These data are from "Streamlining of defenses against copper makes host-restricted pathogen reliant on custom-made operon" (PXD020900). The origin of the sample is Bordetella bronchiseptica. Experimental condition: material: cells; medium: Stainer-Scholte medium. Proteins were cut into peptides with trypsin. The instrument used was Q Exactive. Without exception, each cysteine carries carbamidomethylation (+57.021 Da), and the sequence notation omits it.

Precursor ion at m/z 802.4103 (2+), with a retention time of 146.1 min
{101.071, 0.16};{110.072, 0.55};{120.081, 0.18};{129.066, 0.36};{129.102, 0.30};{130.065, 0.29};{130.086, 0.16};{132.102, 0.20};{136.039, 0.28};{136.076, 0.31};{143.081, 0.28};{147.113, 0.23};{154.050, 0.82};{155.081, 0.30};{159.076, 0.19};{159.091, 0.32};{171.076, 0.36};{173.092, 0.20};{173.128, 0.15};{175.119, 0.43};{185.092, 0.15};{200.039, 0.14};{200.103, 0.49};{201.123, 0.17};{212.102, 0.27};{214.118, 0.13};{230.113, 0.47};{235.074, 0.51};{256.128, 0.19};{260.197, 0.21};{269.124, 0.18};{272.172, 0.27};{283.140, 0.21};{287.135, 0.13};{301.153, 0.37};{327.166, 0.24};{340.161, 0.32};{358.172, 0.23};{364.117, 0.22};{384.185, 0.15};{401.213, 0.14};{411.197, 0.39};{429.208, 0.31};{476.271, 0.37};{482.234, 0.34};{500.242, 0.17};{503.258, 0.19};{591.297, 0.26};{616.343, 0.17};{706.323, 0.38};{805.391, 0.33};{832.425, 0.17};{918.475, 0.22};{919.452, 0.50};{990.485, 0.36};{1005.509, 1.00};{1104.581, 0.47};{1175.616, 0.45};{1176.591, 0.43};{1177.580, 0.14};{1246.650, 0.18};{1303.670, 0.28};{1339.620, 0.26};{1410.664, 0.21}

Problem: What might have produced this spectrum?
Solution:
1) AGATGAAVSLVDDSEIK | near certain

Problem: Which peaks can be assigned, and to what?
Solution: a2 (101.071), b2 (129.066), y1-H2O (129.102), y1-NH3 (130.086), internal AA (143.081), y1 (147.113), internal AT-H2O (155.081), internal TG (159.076), internal AT (173.092), internal SL-CO (173.128), b3 (200.103), internal SL (201.123), internal GAT-H2O (212.102), internal GAT (230.113), y2 (260.197), b4-H2O (283.140), internal GATG (287.135), b4 (301.153), b5-H2O (340.161), b5 (358.172), a6 (401.213), b6-H2O (411.197), b6 (429.208), y4 (476.271), b7-H2O (482.234), b7 (500.242), y9 2+ (503.258), y5 (591.297), y6 (706.323), y7 (805.391), y8 (918.475), y9 (1005.509), y10 (1104.581), y11 (1175.616), y12 (1246.650), y13 (1303.670)
Likely co-fragmented peptide: SM[+15.9949]EAVCYHAYWASSELAQER, 3+, precursor 802.02. Ions: y1 (175.119), b2 (235.074), b3 (364.117), y5 (616.343), y8 (919.452), y9 (990.485), y11 (1339.620), y12 (1410.664)